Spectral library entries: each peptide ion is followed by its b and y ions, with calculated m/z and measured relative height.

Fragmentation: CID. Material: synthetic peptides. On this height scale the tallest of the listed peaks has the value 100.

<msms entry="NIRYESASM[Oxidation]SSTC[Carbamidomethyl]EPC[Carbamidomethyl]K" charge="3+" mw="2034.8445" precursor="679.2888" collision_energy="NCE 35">
<mz>202.602 228.134 274.153 307.143 347.138 382.190 384.235 397.662 404.196 417.709 441.178 461.225 484.694 533.239 534.743 547.299 558.212 578.259 601.728 621.775 637.247 672.298 676.341 693.269 745.284 752.314 763.373 794.317 816.835 826.815 834.410 865.361 881.349 904.866 921.442 945.377 961.408 968.381 1068.478 1115.417 1155.510 1202.449 1242.542 1273.486 1343.590</mz>
<i>0.87 2.21 0.62 4.18 3.90 0.83 6.33 1.25 70.90 2.32 3.60 5.55 10.25 21.83 30.40 4.60 23.11 49.39 26.73 30.76 8.44 6.02 0.36 37.38 2.07 14.60 9.76 45.56 100.00 2.12 27.22 20.32 29.32 13.65 15.72 48.80 1.62 35.91 8.70 3.58 7.24 3.10 4.29 0.12 0.42</i>
<label>"y3++" "b2" "b4++" "y2" "y5++" "b6++" "b3" "y6++" "y3" "b7++" "y7++" "b8++" "y8++" "y4" "b9++" "b4" "y9++" "b10++" "y10++" "b11++" "y11++" "b12++" "b5" "y5" "y13++" "b13++" "b6" "y6" "b14++" "y14++" "b7" "b15++" "y7" "y15++" "b8" "b16++" "y16++" "y8" "b9" "y9" "b10" "y10" "b11" "y11" "b12"</label>
</msms>

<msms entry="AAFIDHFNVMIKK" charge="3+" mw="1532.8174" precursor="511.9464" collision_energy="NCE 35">
<mz>147.113 260.170 275.208 290.150 309.704 328.164 388.292 401.698 403.234 440.260 458.719 518.261 519.332 566.303 573.774 618.401 622.845 630.316 655.320 696.379 731.897 732.444 802.388 879.512 916.431 1015.500 1016.571 1146.540 1259.624</mz>
<i>0.12 0.23 0.31 2.93 0.17 0.09 0.76 0.07 0.93 0.57 2.12 0.16 2.20 10.21 0.62 0.70 20.07 0.27 0.34 100.00 7.01 7.01 0.15 0.28 0.29 0.56 0.43 0.19 0.16</i>
<label>"y1" "y4++" "y2" "b3" "y5++" "b6++" "y3" "b7++" "b4" "y7++" "b8++" "b5" "y4" "y9++" "b10++" "y5" "y10++" "b11++" "b6" "y11++" "y12++" "y6" "b7" "y7" "b8" "b9" "y8" "b10" "b11"</label>
</msms>

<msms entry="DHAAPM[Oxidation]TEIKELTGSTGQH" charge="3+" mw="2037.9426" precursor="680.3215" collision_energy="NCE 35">
<mz>198.087 253.093 265.122 284.135 320.131 324.130 341.157 344.156 395.167 435.177 442.204 465.220 492.220 529.237 529.267 585.809 586.258 620.287 639.255 650.331 687.306 727.353 740.303 774.372 799.380 800.390 822.898 849.904 858.417 869.346 878.415 893.936 929.432 942.444 962.465 982.430 1057.527 1110.525 1170.611 1239.567 1299.654 1352.651 1400.702 1453.699</mz>
<i>1.41 31.64 0.52 3.05 0.89 23.23 5.06 2.42 20.69 2.57 8.03 2.17 2.50 16.42 16.42 16.92 38.18 21.85 13.50 20.67 16.67 6.37 5.69 6.91 9.52 17.22 100.00 7.31 67.77 14.47 6.81 64.70 20.35 26.25 1.14 14.40 6.87 2.77 2.27 0.15 0.17 0.41 0.32 0.46</i>
<label>"b4++" "b2" "y5++" "y2" "b6++" "b3" "y3" "y7++" "b4" "b8++" "y4" "y9++" "b5" "y5" "y10++" "y11++" "y6" "b11++" "b6" "y12++" "y7" "b13++" "b7" "y14++" "b15++" "y8" "y15++" "b16++" "y16++" "b8" "b17++" "y17++" "y9" "b18++" "y18++" "b9" "y10" "b10" "y11" "b11" "y12" "b12" "y13" "b13"</label>
</msms>

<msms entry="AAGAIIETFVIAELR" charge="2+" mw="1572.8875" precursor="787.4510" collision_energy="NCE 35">
<mz>271.140 288.203 384.224 417.246 424.255 488.283 497.308 539.301 601.367 626.351 652.385 687.903 700.435 716.414 727.398 751.932 847.504 874.467 948.551 973.535 1077.594 1086.619 1157.656 1190.678 1286.699 1303.762 1374.799 1399.783 1431.821</mz>
<i>11.76 15.73 31.59 26.29 0.68 52.25 19.36 0.24 39.28 18.10 12.28 0.92 42.04 1.54 20.59 1.67 41.09 14.84 45.41 26.20 75.59 34.77 20.98 100.00 10.44 23.50 0.49 6.20 0.83</i>
<label>"b4" "y2" "b5" "y3" "y7++" "y4" "b6" "y9++" "y5" "b7" "y11++" "y12++" "y6" "y13++" "b8" "y14++" "y7" "b9" "y8" "b10" "y9" "b11" "b12" "y10" "b13" "y11" "y12" "b14" "y13"</label>
</msms>

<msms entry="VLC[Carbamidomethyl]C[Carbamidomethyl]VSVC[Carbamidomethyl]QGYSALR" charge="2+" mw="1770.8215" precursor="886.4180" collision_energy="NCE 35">
<mz>288.203 359.240 373.190 446.272 527.261 533.221 609.336 620.311 632.289 666.357 700.326 719.321 780.342 794.416 818.390 836.884 954.446 978.421 1053.515 1106.479 1140.547 1163.501 1239.615 1326.564 1399.646 1413.596 1484.633 1597.717</mz>
<i>3.30 8.32 5.26 22.86 2.12 5.53 11.73 1.01 21.57 28.10 2.21 7.32 55.52 26.05 19.71 5.50 100.00 6.11 29.05 9.20 91.70 6.90 12.09 13.16 16.05 3.86 3.50 5.01</i>
<label>"y2" "y3" "b3" "y4" "y9++" "b4" "y5" "y11++" "b5" "y6" "y12++" "b6" "y13++" "y7" "b7" "y14++" "y8" "b8" "y9" "b9" "y10" "b10" "y11" "b11" "y12" "b12" "b13" "b14"</label>
</msms>

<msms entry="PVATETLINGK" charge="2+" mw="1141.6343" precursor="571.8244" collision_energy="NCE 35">
<mz>197.128 204.134 268.166 318.177 323.200 369.213 431.261 438.245 473.764 498.256 523.298 544.345 599.304 645.393 712.388 774.436 825.472 875.483 939.515 946.520 996.536 1045.589</mz>
<i>17.07 2.65 9.51 7.59 0.37 5.91 10.53 2.76 3.65 9.89 4.37 7.59 2.78 18.24 4.91 15.25 7.35 29.25 1.82 100.00 2.23 8.14</i>
<label>"b2" "y2" "b3" "y3" "y6++" "b4" "y4" "y8++" "y9++" "b5" "y10++" "y5" "b6" "y6" "b7" "y7" "b8" "y8" "b9" "y9" "b10" "y10"</label>
</msms>

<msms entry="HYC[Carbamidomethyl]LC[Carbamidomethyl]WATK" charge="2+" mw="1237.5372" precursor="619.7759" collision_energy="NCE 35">
<mz>248.160 253.142 287.626 301.130 319.198 333.157 367.641 389.699 460.681 461.160 505.277 546.723 551.246 574.244 665.308 734.275 778.392 920.354 938.422 991.391 1092.439 1101.486</mz>
<i>7.90 0.10 0.20 46.58 5.25 0.17 0.38 0.13 1.52 4.73 8.54 4.82 9.86 12.48 12.19 11.50 22.20 14.21 100.00 20.25 9.00 49.83</i>
<label>"y2" "y4++" "b4++" "b2" "y3" "y5++" "b5++" "y6++" "b6++" "b3" "y4" "b8++" "y8++" "b4" "y5" "b5" "y6" "b6" "y7" "b7" "b8" "y8"</label>
</msms>

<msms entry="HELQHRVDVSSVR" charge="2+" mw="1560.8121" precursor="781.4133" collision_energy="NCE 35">
<mz>267.109 274.187 331.677 361.219 380.193 381.211 401.209 448.251 459.262 508.251 508.257 527.791 547.320 591.821 601.307 644.823 645.310 648.363 662.347 694.357 712.884 761.415 801.411 900.480 917.516 1015.507 1054.575 1114.575 1182.634 1201.607 1288.639 1295.718 1387.708 1424.760</mz>
<i>4.43 1.25 0.12 1.39 2.83 0.54 0.39 3.58 0.19 5.96 5.96 2.95 100.00 4.21 3.16 4.95 6.04 51.66 7.84 1.32 2.42 8.60 3.27 5.21 5.28 96.83 3.13 4.86 0.70 0.68 0.70 0.58 7.57 0.24</i>
<label>"b2" "y2" "y6++" "y3" "b3" "y7++" "b6++" "y4" "y8++" "b4" "b8++" "y9++" "y5" "y10++" "b10++" "b11++" "b5" "y11++" "y6" "b12++" "y12++" "y7" "b6" "b7" "y8" "b8" "y9" "b9" "y10" "b10" "b11" "y11" "b12" "y12"</label>
</msms>

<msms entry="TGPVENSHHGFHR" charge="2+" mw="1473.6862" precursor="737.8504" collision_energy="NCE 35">
<mz>256.129 312.178 355.198 439.212 459.246 480.220 484.240 496.234 516.268 560.755 598.283 650.794 653.327 658.816 685.315 687.327 790.386 822.374 877.418 959.433 991.461 1016.454 1120.503 1163.523 1219.572 1300.582 1316.624</mz>
<i>1.51 8.28 3.34 2.17 12.14 0.75 5.23 3.31 65.77 11.05 3.59 20.47 96.73 100.00 5.75 27.78 31.27 34.64 30.20 52.54 54.10 8.17 24.72 19.65 6.95 33.06 0.51</i>
<label>"b3" "y2" "b4" "y7++" "y3" "b9++" "b5" "y8++" "y4" "y9++" "b6" "b12++" "y5" "y11++" "b7" "y12++" "y6" "b8" "y7" "b9" "y8" "b10" "y9" "b11" "y10" "b12" "y11"</label>
</msms>

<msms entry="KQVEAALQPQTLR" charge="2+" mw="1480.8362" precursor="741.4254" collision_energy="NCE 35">
<mz>257.161 288.203 314.177 356.229 370.719 389.251 428.256 483.274 485.272 499.293 517.309 547.304 556.309 613.349 614.362 627.346 654.370 677.378 742.421 855.505 868.489 926.542 965.541 997.579 1093.600 1126.621 1194.648 1225.690 1307.732 1353.749</mz>
<i>3.13 4.56 0.36 5.45 1.54 4.15 2.63 3.55 5.94 2.92 3.05 1.99 9.25 10.99 100.00 17.04 3.24 19.87 0.35 38.31 42.21 32.15 1.82 36.33 3.20 26.49 2.71 38.79 5.50 13.96</i>
<label>"b2" "y2" "b6++" "b3" "b7++" "y3" "y7++" "b9++" "b4" "y9++" "y4" "b10++" "b5" "y11++" "y5" "b6" "b12++" "y12++" "y6" "y7" "b8" "y8" "b9" "y9" "b10" "y10" "b11" "y11" "b12" "y12"</label>
</msms>

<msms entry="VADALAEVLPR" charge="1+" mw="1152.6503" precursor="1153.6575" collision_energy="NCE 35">
<mz>357.177 385.256 470.261 484.324 541.298 613.367 670.341 684.404 769.409 797.488 868.525 882.493 979.546 983.552 1054.589</mz>
<i>0.25 1.59 0.99 11.71 0.89 0.98 4.86 1.64 3.65 1.94 100.00 1.14 0.13 6.70 0.44</i>
<label>"b4" "y3" "b5" "y4" "b6" "y5" "b7" "y6" "b8" "y7" "y8" "b9" "b10" "y9" "y10"</label>
</msms>

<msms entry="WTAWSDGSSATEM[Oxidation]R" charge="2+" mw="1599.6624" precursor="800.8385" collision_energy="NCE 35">
<mz>288.134 322.154 359.171 399.177 427.687 451.197 485.201 545.251 552.245 621.756 623.282 632.283 657.275 707.799 710.314 747.310 797.346 854.367 891.363 969.394 1049.432 1056.426 1150.480 1242.505 1279.523 1313.543 1426.558</mz>
<i>9.25 11.24 8.74 3.42 4.17 5.95 3.24 19.65 47.24 16.25 24.98 9.80 14.66 17.92 27.00 83.40 1.45 47.80 12.28 34.25 17.75 100.00 1.56 49.56 5.07 37.62 4.06</i>
<label>"b2" "y2" "b3" "y7++" "y8++" "y3" "y9++" "b4" "y4" "y11++" "y5" "b5" "y12++" "y13++" "y6" "b6" "y7" "y8" "b8" "y9" "b10" "y10" "b11" "y11" "b12" "y12" "b13"</label>
</msms>

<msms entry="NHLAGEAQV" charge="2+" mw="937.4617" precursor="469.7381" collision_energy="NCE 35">
<mz>246.145 247.130 252.109 311.651 317.182 347.169 365.193 411.199 436.230 446.225 493.252 503.246 574.283 622.294 687.367 693.331 821.390 824.426</mz>
<i>4.79 0.66 1.17 0.61 8.44 29.25 2.04 100.00 5.53 2.33 1.55 2.47 1.39 29.96 0.94 18.99 24.84 0.19</i>
<label>"y2" "b5++" "b2" "b6++" "y3" "b7++" "b3" "b8++" "b4" "y4" "b5" "y5" "y6" "b6" "y7" "b7" "b8" "y8"</label>
</msms>

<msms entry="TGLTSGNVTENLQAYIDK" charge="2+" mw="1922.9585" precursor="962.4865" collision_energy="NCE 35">
<mz>272.160 373.208 375.224 460.240 517.262 538.287 547.280 609.324 631.305 647.338 704.359 730.373 732.870 737.383 776.386 826.910 831.421 850.467 883.452 911.963 964.510 1074.506 1093.552 1187.590 1194.600 1293.668 1315.649 1386.686 1407.711 1464.733 1549.749 1551.765 1652.813 1662.833 1765.897 1777.860 1822.918</mz>
<i>0.24 2.33 8.72 1.83 0.86 19.81 0.31 23.68 3.17 0.42 0.57 17.97 0.73 16.70 2.65 19.10 6.30 10.44 6.08 0.84 1.56 3.71 22.62 11.61 100.00 24.71 10.71 11.51 12.27 21.70 9.00 22.41 3.02 9.95 0.05 6.82 0.05</i>
<label>"b3" "b4" "y3" "b5" "b6" "y4" "y9++" "y5" "b7" "y11++" "y12++" "b8" "y13++" "y6" "y14++" "y15++" "b9" "y7" "y16++" "y17++" "y8" "b11" "y9" "b12" "y10" "y11" "b13" "b14" "y12" "y13" "b15" "y14" "y15" "b16" "y16" "b17" "y17"</label>
</msms>